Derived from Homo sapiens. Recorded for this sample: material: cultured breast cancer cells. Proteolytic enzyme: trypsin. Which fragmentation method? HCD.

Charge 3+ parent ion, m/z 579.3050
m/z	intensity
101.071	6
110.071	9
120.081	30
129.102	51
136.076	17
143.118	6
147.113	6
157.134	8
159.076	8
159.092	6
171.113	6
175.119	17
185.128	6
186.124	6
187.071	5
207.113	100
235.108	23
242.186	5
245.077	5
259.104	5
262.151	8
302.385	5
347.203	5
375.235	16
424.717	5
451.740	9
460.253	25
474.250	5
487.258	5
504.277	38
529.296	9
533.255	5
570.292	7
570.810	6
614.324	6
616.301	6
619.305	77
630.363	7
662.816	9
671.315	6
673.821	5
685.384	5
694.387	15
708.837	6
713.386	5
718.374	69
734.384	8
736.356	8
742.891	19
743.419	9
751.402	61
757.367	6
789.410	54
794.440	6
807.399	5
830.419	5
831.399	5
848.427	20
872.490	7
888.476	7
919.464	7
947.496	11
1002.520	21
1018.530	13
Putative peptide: SFNGSLKNVAVDELSR
Confidence in the match: almost certain
Modified residues: none | Theoretical neutral mass: 1734.8901 Da | Error: +1.8 ppm | Organism: Homo sapiens
Ion assignments:
ion	m/z
y1	175.119
y2	262.151
y3	375.235
y4	504.277
y5	619.305
y6	718.374
y7	789.410
y8	888.476
y9	1002.520
y13^2+	694.387
y14^2+	751.402
b2	235.108
b7	734.384
b8	848.427
b8^2+	424.717
b9	947.496
b9^2+	474.250
b10	1018.530
y14-NH3^2+	742.891
b8-H2O	830.419
b8-NH3	831.399
a2	207.113
VA-CO internal	143.118
VA internal	171.113
LK internal	242.186
DE internal	245.077
NGS internal	259.104
imm(F)	120.081